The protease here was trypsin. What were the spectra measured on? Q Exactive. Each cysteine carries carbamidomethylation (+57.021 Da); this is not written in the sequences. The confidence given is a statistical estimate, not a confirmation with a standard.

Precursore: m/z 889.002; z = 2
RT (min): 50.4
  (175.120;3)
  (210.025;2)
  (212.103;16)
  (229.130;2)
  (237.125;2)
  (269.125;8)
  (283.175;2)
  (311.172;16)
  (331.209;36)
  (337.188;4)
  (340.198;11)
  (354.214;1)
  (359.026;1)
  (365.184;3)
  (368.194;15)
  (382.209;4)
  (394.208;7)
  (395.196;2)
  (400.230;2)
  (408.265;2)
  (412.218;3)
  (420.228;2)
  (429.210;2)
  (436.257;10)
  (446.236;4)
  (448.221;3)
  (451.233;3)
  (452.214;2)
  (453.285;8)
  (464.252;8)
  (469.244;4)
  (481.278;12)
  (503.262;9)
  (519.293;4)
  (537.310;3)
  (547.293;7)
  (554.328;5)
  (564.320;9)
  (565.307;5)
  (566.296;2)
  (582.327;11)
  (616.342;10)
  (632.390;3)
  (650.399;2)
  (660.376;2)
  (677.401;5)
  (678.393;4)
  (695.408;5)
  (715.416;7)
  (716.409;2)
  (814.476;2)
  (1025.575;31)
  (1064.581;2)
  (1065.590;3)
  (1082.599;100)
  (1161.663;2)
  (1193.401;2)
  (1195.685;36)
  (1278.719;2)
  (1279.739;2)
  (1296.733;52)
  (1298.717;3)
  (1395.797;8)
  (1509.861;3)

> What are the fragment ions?
y1 175.12, y3 331.21, y4 446.24, y5 503.26, y6 616.34, y7 715.42, y8 814.48, y10 1025.58, y11 1082.60, y12 1195.69, y13 1296.73, y14 1395.80, y15 1509.86, b4 382.21, b5 481.28, b6 582.33, b7 695.41, b12 1161.66, y4-NH3 429.21, y11-H2O 1064.58, y13-H2O 1278.72, b4-NH3 365.18, b5-NH3 464.25, b6-H2O 564.32, b6-NH3 565.31, b7-H2O 677.40, a4 354.21, a5 453.29, a6 554.33, internal-PN 212.10, internal-GPN 269.13, internal-PNV 311.17, internal-GPNV 368.19, internal-PNVT 412.22, y11-H2O M+1 1065.59

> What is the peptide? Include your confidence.
IGPNVTIGPNVVIGDGVR (0.99)

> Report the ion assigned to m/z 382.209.
At m/z 382.209 the ion is b4, which denotes the first 4 residues (IGPN), charge 1+.